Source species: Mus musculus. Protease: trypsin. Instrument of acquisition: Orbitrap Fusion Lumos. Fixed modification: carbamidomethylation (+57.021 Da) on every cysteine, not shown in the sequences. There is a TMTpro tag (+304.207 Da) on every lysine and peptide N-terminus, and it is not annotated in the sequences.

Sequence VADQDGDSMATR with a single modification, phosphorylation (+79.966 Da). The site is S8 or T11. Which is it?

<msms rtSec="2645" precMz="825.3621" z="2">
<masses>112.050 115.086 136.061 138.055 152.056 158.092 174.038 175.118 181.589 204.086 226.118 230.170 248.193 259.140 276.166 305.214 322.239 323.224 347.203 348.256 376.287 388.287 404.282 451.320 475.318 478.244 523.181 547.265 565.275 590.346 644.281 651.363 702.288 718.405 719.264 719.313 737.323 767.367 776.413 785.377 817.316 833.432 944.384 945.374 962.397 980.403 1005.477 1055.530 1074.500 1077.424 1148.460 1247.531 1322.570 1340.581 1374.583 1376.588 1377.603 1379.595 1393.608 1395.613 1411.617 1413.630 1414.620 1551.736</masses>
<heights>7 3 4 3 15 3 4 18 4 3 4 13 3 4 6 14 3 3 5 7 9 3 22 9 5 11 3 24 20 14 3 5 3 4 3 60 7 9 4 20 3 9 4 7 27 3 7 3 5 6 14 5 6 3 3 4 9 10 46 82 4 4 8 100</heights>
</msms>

S8 bears the modification, and the peptide is VADQDGDS(+79.97)MATR. Supporting ion data: y2 at 276.166, y3 at 347.203 and y4 at 478.244. Fit: S8, not T11.

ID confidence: 0.99
Assignments: y7-H3PO4 719.313 | y9-H3PO4 962.397 | y5-H3PO4 547.265 | b1 404.282 | y1 175.118 | y11-H3PO4 1148.460 | b3 590.346 | whole tag 305.214 | y4 478.244 | b5 833.432 | a1 376.287 | b7 1005.477 | y10-H3PO4 1077.424 | y2 276.166 | b2 475.318 | b8-H3PO4 1074.500 | y3 347.203 | b4 718.405 | y2-NH3 259.140 | y1-NH3 158.092